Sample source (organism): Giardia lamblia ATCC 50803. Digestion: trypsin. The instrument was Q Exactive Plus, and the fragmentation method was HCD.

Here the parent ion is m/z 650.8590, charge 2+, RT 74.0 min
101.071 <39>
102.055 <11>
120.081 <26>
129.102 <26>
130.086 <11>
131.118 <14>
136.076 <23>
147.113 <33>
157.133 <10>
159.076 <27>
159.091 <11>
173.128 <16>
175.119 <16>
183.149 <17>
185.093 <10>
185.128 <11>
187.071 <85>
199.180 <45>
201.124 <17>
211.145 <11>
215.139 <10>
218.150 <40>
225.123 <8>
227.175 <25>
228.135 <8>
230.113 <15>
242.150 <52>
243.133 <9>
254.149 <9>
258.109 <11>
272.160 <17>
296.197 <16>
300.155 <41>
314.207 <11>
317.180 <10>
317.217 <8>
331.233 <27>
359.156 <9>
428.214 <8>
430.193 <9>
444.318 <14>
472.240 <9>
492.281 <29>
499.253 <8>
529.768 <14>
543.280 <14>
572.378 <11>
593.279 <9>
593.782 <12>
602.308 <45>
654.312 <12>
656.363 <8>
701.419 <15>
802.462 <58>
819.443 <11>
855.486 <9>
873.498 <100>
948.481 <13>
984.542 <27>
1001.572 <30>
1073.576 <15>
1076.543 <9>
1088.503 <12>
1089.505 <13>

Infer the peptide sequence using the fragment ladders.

The neutral mass of the precursor (m/z 650.8590, 2+) is 1299.703 Da.

In the y series, reading runs from the C-terminus and begins at water plus a proton (19.018):
y1 147.113: +128.095 = K
y2 218.150: +71.037 = A
y3 331.233: +113.083 = L/I
y4 444.318: +113.085 = L/I
y5 572.378: +128.060 = Q
y6 701.419: +129.041 = E
y7 802.462: +101.043 = T
y8 873.498: +71.036 = A
y9 1001.572: +128.074 = Q
Delta (MH+ - last y): 299.14 = residues not identified by this step

b fragments, read from the N-terminus, starting with one proton (1.007):
b ion 187.071: +186.064 = a gap that could be W, or A + D, or E + G
b ion 300.155: +113.084 = L/I
b ion 428.214: +128.059 = Q
b ion 499.253: +71.039 = A

Putting the steps together: [gap 186.064]LQATEQLLAK. This is not a full sequence. Any L could be I.

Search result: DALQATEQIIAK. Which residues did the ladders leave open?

186.064: DA, 186.064 by calculation
Its calculated mass is 1299.703 Da, and the precursor gives 1299.703.

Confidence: 99%
Interpreted peaks:
101.071  imm(Q)
102.055  imm(E)
129.102  y1-H2O
130.086  y1-NH3
147.113  y1
157.133  internal-AL-CO
159.076  a2
185.128  internal-AL
187.071  b2
199.180  internal-II-CO
201.124  y2-NH3
218.150  y2
227.175  internal-II
230.113  internal-EQ-CO
242.150  internal-LQ
258.109  internal-EQ
272.160  a3
300.155  b3
314.207  y3-NH3
331.233  y3
359.156  internal-TEQ
428.214  b4
430.193  internal-QATE
444.318  y4
472.240  internal-TEQI
492.281  y9-H2O 2+
499.253  b5
572.378  y5
701.419  y6
802.462  y7
855.486  y8-H2O
873.498  y8
984.542  y9-NH3
1001.572  y9